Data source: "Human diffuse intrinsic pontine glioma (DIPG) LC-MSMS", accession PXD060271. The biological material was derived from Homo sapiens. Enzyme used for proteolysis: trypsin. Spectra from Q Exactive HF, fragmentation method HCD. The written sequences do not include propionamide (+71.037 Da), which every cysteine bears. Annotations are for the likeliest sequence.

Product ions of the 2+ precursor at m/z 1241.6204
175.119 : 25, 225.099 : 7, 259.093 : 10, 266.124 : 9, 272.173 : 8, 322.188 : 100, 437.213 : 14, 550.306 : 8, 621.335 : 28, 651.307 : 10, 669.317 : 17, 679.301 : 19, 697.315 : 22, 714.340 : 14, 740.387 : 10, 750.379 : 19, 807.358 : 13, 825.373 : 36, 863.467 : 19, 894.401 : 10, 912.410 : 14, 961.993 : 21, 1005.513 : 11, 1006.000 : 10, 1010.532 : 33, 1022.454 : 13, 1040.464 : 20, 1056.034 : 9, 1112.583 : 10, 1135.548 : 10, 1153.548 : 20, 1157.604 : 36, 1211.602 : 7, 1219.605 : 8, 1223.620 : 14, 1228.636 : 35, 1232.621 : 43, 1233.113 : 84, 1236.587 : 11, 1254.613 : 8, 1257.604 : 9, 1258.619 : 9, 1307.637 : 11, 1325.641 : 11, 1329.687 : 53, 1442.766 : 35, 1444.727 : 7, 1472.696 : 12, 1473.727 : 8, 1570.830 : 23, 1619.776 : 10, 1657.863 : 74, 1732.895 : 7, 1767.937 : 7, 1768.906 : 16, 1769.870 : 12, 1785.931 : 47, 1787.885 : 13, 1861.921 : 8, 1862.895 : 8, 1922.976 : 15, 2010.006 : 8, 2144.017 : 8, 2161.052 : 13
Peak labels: 175.119: y1+, 322.188: y2+, 437.213: y3+, 550.306: y4+, 621.335: y5+, 750.379: y6+, 863.467: y7+, 1010.532: y8+, 1157.604: y9+, 1228.636: y10+, 1329.687: y11+, 1442.766: y12+, 1570.830: y13+, 1657.863: y14+, 1785.931: y15+, 1922.976: y16+, 961.993: y16++, 2010.006: y17+, 1005.513: y17++, 1056.034: y18++, 1112.583: y19++, 259.093: b2+, 697.315: b6+, 825.373: b7+, 912.410: b8+, 1040.464: b9+, 1153.548: b10+, 1254.613: b11+, 1325.641: b12+, 1472.696: b13+, 1619.776: b14+, 1861.921: b16+, 2161.052: b19+, 1211.602: y10-NH3+, 1767.937: y15-H2O+, 1768.906: y15-NH3+, 679.301: b6-H2O+, 807.358: b7-H2O+, 894.401: b8-H2O+, 1022.454: b9-H2O+, 1135.548: b10-H2O+, 1236.587: b11-H2O+, 1307.637: b12-H2O+, 2144.017: b19-NH3+, 669.317: a6+, 1232.621: precursor-H2O++, 1233.113: precursor-NH3++, 225.099: int SH, 266.124: int HQ
Proposed sequence: EELTSHQSQLTAFFLEALDFR [confident, 99%]
Modifications: none; Molecular formula: C112H168N28O36; Calculated monoisotopic mass: 2481.2176 Da; Precursor error: +3.5 ppm; Intensity explained: 88%; Bond coverage: 19 of 20; Species: Homo sapiens; Stretches of unproven order: none